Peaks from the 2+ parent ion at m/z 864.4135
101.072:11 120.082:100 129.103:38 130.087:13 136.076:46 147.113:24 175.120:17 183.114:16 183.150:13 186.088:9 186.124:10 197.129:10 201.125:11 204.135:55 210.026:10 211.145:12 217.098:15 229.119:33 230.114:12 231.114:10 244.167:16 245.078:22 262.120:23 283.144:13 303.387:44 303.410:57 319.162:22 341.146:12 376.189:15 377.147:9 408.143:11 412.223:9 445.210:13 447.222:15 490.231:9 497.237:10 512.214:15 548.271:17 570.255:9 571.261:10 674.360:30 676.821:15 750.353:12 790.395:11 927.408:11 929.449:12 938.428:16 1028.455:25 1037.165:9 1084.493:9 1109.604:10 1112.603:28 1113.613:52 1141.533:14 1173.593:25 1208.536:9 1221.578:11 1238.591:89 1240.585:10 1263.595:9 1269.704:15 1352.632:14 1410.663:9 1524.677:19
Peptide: LDFNPLTDELTGADGK with a sodium ion in place of a proton (+21.982 Da); the site is not settled
Assignment confidence: probable, 90%
Protein's organism: Drosophila melanogaster
Measured neutral mass: 1726.812 Da
Ions assigned: 120.082 immonium F; 129.103 y1-H2O; 130.087 y1-NH3; 147.113 y1; 183.150 int. PL-CO; 186.124 y2-H2O; 201.125 a2; 204.135 y2; 211.145 int. PL; 229.119 b2; 230.114 int. TGA; 262.120 int. FN; 319.162 y3; 376.189 b3; 377.147 int. DFN; 447.222 y5; 490.231 b4; 548.271 y6; 570.255 b5-NH3; 676.821 y13++; 750.353 y14++; 790.395 y8; 927.408 y9; 938.428 b8; 1028.455 y10; 1141.533 y11; 1238.591 y12; 1263.595 b11-H2O; 1352.632 y13; 1524.677 b14

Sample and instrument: The origin of the sample is Drosophila melanogaster. Digestion enzyme: trypsin. Method used for fragmentation: HCD.